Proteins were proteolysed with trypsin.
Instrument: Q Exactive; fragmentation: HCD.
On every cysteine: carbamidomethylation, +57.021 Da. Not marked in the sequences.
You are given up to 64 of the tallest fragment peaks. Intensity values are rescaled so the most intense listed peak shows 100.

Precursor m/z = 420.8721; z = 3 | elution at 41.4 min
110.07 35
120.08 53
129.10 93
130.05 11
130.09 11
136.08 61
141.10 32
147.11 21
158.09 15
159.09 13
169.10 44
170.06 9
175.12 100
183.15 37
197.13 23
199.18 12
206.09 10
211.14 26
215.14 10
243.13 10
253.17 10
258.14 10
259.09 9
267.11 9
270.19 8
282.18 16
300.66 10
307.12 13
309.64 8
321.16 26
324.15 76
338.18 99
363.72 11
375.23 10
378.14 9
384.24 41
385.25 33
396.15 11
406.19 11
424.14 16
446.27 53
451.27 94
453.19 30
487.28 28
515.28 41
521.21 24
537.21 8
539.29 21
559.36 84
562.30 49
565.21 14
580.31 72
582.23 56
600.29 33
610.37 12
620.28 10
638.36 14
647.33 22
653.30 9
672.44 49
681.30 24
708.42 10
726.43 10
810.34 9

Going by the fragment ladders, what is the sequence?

A neutral mass of 1259.594 Da follows from the precursor at m/z 420.8721 with charge 3+.

Reading the y ions from the C-terminus, with water plus a proton (19.018) as the start:
y1 175.12: +156.10 = R
y2 338.18: +163.06 = Y
y3 451.27: +113.09 = L/I
y4 580.31: +129.04 = E
Intact peptide (MH+) less the final y ion: 680.29 = an unresolved gap

With a proton (1.007) as the starting point, the b ladder from the N-terminus reads:
b2 324.15: +323.14 = a gap (could be H + W, in either order)
b3 453.19: +129.04 = E
b4 582.23: +129.04 = E
b5 681.30: +99.07 = V
b6 810.34: +129.04 = E
MH+ less water exceeds the last b ion by 432.25, corresponding to an unresolved gap

Putting the steps together: [323.14 Da]EEVELYR. This is not a full sequence. Any L could be I.

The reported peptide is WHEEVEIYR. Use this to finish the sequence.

The gap of 323.14 is WH, calculated 323.138.
Its calculated mass is 1259.593 Da, and the precursor gives 1259.594.

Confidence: 0.99
Fragment ions: 110.07 = immonium H | 136.08 = immonium Y | 158.09 = y1-NH3 | 159.09 = immonium W | 175.12 = y1 | 215.14 = int(EI-CO) | 243.13 = int(EI) | 259.09 = int(EE) | 267.11 = int(HE) | 321.16 = y2-NH3 | 324.15 = b2 | 338.18 = y2 | 378.14 = int(HEE-H2O) | 396.15 = int(HEE) | 451.27 = y3 | 453.19 = b3 | 562.30 = y4-H2O | 580.31 = y4 | 582.23 = b4 | 653.30 = a5 | 681.30 = b5 | 810.34 = b6
Probable co-eluting peptide: APIIAVTR, 2+, precursor 420.77. Ions: 169.10 = b2 | 282.18 = b3 | 375.23 = y3 | 446.27 = y4 | 559.36 = y5 | 672.44 = y6